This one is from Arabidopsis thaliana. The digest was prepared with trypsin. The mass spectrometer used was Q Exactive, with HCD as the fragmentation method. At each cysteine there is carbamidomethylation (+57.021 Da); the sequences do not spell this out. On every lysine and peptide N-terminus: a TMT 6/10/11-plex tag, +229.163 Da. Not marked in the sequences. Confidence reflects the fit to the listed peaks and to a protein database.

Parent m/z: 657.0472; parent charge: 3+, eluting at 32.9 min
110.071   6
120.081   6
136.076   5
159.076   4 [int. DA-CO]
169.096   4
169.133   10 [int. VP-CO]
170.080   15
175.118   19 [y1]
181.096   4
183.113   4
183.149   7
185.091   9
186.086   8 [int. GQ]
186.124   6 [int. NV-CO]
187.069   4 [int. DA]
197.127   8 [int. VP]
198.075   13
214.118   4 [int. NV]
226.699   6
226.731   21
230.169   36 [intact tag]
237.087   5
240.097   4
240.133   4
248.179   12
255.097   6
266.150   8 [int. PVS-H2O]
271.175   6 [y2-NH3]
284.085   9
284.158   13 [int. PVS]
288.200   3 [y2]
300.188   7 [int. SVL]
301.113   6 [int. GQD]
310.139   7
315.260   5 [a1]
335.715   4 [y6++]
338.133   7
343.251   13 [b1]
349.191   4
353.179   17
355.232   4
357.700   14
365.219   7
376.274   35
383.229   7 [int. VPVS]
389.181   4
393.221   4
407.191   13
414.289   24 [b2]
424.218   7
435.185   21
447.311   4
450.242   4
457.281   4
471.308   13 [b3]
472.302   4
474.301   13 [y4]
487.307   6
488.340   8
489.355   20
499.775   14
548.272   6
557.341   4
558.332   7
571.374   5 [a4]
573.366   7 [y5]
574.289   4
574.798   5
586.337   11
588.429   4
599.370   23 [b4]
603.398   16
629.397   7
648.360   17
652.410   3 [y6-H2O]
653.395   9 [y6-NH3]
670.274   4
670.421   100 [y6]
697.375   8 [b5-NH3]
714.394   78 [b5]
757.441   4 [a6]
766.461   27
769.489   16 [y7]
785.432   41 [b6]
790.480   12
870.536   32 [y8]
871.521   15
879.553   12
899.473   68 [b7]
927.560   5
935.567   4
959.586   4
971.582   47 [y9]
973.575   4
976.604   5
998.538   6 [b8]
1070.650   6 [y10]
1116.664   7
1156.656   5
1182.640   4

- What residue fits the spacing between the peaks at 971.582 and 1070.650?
  The difference is 99.068, which corresponds to valine (V), residue mass 99.068.

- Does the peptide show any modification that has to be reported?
  Negative.

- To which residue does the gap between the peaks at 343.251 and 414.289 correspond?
  Between the peaks lies a gap of 71.038, matching alanine (A), for which the residue mass is 71.037.

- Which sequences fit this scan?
  LAGQDANVTTVPVSVLR
Estimated confidence: 0.99

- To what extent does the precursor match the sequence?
  The error is -0.5 ppm relative to the theoretical m/z of 657.0475.

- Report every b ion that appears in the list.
  b1, b2, b3, b4, b5, b6, b7 and b8.

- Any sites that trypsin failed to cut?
  None.